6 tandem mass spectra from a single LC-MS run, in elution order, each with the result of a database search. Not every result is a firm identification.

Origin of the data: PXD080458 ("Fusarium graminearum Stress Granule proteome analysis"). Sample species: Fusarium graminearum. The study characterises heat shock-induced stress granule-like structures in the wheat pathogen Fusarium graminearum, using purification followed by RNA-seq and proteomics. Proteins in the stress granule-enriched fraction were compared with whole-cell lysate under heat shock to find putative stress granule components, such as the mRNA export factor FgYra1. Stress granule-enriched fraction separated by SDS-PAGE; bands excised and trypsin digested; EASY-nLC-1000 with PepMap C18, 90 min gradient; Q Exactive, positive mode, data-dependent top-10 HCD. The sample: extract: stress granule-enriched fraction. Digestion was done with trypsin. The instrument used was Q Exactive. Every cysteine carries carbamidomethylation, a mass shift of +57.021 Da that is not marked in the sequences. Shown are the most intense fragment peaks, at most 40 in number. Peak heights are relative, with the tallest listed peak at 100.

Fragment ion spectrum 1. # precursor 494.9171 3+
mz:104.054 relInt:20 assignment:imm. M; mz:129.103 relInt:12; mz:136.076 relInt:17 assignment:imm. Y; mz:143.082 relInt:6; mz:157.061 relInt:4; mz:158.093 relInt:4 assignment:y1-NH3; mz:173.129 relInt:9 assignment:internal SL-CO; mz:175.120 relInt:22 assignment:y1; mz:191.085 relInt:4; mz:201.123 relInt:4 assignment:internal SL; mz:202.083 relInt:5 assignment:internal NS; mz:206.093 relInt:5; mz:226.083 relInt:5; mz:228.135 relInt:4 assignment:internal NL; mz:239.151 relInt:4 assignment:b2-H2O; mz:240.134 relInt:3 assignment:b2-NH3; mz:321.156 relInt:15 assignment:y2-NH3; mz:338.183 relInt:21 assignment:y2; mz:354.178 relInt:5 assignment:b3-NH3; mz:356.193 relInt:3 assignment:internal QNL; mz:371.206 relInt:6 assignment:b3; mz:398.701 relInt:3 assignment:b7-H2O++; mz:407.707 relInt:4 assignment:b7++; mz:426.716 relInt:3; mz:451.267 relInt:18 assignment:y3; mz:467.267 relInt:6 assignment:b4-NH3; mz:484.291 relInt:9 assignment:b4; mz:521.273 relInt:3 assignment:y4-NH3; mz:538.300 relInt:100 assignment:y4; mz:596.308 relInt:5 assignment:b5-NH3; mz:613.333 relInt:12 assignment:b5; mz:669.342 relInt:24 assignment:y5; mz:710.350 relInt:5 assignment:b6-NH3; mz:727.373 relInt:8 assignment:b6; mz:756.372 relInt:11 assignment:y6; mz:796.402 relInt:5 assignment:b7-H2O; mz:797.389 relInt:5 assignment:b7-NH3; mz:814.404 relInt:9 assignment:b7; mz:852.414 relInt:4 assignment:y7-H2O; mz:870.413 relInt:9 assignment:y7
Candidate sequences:
* KQNLENSMSLYR, 99%
PTMs: none | Explained intensity: 91%

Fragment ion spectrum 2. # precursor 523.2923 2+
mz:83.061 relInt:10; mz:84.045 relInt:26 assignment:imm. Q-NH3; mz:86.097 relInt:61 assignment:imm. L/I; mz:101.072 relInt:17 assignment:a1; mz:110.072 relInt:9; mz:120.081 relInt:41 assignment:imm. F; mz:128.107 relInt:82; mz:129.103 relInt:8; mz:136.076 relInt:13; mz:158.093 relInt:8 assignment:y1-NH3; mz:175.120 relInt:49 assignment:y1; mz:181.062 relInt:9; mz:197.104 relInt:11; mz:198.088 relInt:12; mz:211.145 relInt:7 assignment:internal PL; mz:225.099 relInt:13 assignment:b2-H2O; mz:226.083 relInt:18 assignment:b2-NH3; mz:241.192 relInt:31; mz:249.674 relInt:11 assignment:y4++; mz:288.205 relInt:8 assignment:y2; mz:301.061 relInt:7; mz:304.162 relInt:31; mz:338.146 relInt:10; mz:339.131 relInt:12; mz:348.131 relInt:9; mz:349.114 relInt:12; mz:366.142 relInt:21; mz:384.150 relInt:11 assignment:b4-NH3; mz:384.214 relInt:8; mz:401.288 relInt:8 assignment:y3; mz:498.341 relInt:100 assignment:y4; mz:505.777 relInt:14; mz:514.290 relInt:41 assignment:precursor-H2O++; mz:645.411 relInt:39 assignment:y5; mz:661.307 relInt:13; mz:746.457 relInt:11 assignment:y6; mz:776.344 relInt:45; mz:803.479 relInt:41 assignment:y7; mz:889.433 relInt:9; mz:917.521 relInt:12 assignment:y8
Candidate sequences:
* QNGTFPLLR, 99%
PTMs: none | Explained intensity: 58%

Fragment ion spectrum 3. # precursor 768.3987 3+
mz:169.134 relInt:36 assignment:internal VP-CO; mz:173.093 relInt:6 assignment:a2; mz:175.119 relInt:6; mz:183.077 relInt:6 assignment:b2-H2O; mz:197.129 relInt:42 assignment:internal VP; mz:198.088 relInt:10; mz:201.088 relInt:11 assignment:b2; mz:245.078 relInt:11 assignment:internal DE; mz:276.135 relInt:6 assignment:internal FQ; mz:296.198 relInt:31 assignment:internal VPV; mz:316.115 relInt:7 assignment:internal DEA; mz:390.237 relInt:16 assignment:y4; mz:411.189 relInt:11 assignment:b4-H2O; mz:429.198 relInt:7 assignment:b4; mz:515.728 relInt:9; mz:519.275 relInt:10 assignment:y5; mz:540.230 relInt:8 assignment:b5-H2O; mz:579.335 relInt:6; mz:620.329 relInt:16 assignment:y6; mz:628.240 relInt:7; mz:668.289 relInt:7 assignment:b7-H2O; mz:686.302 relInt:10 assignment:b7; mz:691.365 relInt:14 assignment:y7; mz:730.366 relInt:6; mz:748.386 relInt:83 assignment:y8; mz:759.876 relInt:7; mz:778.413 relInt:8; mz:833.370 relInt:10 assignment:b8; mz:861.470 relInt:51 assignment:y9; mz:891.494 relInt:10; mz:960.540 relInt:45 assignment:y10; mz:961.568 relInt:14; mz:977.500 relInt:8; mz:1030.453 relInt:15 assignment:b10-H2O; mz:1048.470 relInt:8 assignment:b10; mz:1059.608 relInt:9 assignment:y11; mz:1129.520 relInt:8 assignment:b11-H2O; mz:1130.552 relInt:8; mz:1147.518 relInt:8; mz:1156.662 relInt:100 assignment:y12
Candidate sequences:
* EALDEAGFQSVPVVLGATEGSVK, 99%
PTMs: none | Explained intensity: 85%

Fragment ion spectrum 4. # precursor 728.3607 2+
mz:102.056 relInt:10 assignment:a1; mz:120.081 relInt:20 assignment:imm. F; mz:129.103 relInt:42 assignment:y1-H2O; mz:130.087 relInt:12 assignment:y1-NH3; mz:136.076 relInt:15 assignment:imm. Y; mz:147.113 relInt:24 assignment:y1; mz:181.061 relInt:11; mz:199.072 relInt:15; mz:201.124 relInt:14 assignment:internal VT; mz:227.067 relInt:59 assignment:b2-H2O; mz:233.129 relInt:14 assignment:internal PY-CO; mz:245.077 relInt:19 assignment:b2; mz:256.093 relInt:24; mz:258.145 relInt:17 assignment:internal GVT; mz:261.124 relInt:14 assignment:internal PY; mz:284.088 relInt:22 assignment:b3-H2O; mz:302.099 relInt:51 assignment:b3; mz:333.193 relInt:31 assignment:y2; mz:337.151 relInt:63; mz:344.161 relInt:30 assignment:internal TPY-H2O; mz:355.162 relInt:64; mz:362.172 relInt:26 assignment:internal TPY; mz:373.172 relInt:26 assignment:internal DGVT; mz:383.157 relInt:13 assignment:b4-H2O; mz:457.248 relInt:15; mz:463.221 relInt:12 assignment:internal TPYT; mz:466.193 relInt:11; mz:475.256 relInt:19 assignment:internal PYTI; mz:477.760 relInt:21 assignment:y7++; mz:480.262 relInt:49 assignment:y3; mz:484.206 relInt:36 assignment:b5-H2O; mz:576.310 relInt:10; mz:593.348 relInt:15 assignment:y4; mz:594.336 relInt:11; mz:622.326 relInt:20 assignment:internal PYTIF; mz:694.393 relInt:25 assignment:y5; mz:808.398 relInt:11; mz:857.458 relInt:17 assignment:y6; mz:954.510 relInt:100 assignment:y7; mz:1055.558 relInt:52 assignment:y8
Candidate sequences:
* EDGVTPYTIFWK, 99%
PTMs: none | Explained intensity: 78%

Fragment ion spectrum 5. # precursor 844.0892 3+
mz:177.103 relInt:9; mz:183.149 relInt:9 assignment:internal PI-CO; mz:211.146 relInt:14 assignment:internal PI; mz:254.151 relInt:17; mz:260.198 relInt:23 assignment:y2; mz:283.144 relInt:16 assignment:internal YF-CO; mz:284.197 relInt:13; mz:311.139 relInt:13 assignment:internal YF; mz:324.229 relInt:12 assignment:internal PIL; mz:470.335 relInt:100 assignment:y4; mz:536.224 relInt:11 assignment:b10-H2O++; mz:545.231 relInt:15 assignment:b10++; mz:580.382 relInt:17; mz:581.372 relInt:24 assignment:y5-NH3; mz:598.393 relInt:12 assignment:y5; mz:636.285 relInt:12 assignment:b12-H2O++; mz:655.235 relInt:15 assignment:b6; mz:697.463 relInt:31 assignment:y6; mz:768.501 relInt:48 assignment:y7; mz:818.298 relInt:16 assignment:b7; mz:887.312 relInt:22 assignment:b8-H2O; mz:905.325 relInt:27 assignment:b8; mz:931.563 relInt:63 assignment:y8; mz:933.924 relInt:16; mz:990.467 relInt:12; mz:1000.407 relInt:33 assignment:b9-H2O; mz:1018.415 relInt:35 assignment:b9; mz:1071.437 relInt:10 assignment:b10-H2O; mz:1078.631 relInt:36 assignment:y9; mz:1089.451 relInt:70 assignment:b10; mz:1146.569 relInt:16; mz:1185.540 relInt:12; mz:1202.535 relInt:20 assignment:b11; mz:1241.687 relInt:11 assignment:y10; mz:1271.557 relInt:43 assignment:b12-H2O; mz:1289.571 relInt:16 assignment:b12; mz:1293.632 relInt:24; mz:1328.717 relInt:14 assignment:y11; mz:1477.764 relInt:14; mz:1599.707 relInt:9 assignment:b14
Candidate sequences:
* SAEDHDYSIALSYFYAVQPILK, 99%
PTMs: none | Explained intensity: 84%

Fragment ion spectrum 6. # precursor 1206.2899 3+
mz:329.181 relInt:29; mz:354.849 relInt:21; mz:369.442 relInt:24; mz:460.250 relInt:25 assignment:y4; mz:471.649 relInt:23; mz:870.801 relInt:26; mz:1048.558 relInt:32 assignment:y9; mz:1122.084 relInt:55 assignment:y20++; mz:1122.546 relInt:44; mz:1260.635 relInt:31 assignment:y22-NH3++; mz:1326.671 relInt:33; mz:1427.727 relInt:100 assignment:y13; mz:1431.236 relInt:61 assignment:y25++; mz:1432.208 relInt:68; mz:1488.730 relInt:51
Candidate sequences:
* SLISQLNPLNYMFPDLSQKPAPNQEFALPTSR, 60%